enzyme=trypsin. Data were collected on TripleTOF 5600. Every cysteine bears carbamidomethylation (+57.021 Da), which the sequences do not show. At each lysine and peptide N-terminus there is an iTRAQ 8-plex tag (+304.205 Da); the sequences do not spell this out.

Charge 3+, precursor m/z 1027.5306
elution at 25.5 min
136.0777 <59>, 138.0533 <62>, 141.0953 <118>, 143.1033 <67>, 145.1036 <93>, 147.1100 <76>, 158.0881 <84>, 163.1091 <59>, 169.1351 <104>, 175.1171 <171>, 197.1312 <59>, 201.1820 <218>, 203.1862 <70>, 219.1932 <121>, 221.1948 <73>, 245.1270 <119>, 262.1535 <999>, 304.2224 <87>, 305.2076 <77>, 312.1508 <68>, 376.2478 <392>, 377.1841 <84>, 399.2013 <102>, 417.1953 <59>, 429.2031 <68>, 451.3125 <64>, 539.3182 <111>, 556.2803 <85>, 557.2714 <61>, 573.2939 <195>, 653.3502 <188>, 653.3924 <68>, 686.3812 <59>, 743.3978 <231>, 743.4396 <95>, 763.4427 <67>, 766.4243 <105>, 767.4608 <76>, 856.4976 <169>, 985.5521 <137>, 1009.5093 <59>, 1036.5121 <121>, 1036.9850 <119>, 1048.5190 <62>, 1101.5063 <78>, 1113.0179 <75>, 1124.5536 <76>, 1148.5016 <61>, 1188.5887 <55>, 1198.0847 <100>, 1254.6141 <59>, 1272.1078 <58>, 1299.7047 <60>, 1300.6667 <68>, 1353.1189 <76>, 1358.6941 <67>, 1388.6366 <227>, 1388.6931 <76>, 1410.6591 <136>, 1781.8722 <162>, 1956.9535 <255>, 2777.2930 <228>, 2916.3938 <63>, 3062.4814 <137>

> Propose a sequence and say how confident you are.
{"AYNLQDDGRDTVEANEELGLPVDSR": 0.99}

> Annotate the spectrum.
mz,ion
262.1535,y2
376.2478,b1
1956.9535,y18
743.3978,y7
573.2939,y5
653.3502,b3
175.1171,y1
856.4976,y8
1781.8722,b13
1410.6591,y13-H2O
1036.5121,y19++
245.1270,y2-NH3
539.3182,b2
1198.0847,b19++
556.2803,y5-NH3
377.1841,y3
1353.1189,y24++
1124.5536,b7
1113.0179,b17++
1009.5093,b6
136.0777,imm. Y
686.3812,y6
1254.6141,b20++